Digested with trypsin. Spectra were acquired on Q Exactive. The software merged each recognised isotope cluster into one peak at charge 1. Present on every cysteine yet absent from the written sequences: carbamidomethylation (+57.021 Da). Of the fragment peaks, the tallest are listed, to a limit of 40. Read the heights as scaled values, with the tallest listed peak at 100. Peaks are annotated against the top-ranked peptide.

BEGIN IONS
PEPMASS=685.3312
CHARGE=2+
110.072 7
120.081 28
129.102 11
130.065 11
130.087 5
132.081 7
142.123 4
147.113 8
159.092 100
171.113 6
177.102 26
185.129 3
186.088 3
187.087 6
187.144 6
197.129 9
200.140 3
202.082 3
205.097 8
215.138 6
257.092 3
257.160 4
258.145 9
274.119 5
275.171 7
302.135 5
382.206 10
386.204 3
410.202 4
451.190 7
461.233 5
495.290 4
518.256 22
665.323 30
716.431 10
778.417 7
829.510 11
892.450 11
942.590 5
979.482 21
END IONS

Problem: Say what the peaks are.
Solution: 147.113 y1; 275.171 y2; 461.233 y4; 518.256 y5; 665.323 y6; 892.450 y8; 979.482 y9; 205.097 b2; 129.102 y1-H2O; 130.087 y1-NH3; 257.160 y2-H2O; 258.145 y2-NH3; 386.204 y3-H2O; 187.087 b2-H2O; 177.102 a2; 202.082 SN internal; 274.119 WS internal; 120.081 immonium F; 159.092 immonium W

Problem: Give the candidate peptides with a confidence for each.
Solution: GFWSNLFGGEQK
How sure: confident